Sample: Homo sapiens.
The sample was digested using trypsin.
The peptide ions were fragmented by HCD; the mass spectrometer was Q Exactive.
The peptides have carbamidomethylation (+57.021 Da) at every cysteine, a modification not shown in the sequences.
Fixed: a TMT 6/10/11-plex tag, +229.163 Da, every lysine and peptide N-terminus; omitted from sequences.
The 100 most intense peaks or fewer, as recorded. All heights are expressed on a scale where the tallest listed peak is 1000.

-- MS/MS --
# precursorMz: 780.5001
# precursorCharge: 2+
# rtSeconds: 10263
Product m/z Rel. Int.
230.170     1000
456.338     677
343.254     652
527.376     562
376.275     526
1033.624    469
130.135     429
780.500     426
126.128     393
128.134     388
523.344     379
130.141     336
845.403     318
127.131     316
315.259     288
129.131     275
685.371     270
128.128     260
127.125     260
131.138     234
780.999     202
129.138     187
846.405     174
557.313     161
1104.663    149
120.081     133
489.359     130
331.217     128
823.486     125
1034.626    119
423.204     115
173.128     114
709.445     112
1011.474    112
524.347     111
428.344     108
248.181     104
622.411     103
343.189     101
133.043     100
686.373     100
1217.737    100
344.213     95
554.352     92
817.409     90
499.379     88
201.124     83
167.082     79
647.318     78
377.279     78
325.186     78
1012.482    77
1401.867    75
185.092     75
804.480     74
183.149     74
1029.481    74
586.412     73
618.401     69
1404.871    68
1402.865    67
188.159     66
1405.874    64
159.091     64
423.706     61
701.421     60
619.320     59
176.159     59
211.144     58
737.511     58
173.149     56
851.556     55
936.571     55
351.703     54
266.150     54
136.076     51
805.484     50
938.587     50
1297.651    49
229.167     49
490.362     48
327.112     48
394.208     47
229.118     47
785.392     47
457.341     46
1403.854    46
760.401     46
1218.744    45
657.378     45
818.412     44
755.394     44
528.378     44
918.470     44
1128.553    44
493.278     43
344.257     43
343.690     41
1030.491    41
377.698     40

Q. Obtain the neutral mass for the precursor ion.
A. 1558.986 Da, obtained as 2 × (m/z − 1.00728).

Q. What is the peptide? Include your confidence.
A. LLAPLNSVFK
Confidence in the match: secure

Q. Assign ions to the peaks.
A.
230.170 cleaved tag
456.338 b(2)
343.254 b(1)
527.376 b(3)
376.275 y(1)
1033.624 y(7)
130.135 reporter
780.500 parent(2+)
126.128 reporter
128.134 reporter
523.344 y(2)
130.141 reporter
127.131 reporter
315.259 a(1)
129.131 reporter
128.128 reporter
127.125 reporter
131.138 reporter
780.999 parent(2+)+i
129.138 reporter
1104.663 y(8)
120.081 imm. F
823.486 y(5)
1034.626 y(7)+i
709.445 y(4)
524.347 y(2)+i
428.344 a(2)
622.411 y(3)
1217.737 y(9)
499.379 a(3)
377.279 y(1)+i
325.186 internal PLN
183.149 internal PL-CO
211.144 internal PL
737.511 b(5)
851.556 b(6)
936.571 y(6)
938.587 b(7)
457.341 b(2)+i
1218.744 y(9)+i
528.378 b(3)+i
344.257 b(1)+i

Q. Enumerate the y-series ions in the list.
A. y1, y2, y3, y4, y5, y6, y7, y8 and y9.

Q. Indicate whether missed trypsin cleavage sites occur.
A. None present.

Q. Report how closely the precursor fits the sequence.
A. The deviation from the calculated m/z of 780.4999 is +0.3 ppm.

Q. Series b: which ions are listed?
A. b1, b2, b3, b5, b6 and b7.